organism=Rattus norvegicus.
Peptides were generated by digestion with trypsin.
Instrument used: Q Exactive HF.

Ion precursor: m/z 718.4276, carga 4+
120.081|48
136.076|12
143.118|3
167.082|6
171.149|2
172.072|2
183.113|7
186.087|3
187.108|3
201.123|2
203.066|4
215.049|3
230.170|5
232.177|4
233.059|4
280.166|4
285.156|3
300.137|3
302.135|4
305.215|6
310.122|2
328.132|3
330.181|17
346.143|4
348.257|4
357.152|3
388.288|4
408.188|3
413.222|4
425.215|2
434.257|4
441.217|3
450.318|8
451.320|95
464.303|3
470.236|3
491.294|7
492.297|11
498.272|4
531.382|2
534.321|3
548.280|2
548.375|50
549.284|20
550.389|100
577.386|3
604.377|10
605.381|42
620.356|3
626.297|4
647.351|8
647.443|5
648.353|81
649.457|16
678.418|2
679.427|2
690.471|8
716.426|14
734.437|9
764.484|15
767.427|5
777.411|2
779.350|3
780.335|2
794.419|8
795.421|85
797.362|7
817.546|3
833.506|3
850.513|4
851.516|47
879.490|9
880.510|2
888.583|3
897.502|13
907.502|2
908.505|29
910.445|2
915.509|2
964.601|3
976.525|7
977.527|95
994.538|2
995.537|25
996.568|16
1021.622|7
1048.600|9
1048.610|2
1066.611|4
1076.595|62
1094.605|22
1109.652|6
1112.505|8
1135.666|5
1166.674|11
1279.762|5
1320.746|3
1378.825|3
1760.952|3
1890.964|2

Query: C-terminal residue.
K (lysine).

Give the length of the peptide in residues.
A total of 21 residues.

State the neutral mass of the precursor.
That works out to 2869.681 Da: (m/z − 1.00728) × 4.

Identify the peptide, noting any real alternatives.
[+304.2071]-TQLSYVLGIVFSEQIAGIVPK[+304.2071]
Probability correct: 0.99

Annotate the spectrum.
y1 +K[+304.2071] (451.320); y2 +P (548.375); y3 +V (647.443); y5 +GI (817.546); y6 +A (888.583); b2 +[+304.2071]-TQ (534.321); b4 +LS (734.437); b5 +Y (897.502); b6 +V (996.568); b7 +L (1109.652); b8 +G (1166.674); b9 +I (1279.762); b10 +V (1378.825); b4-H2O (716.426); b5-H2O (879.490); immonium F (120.081); immonium Y (136.076); whole tag (305.215)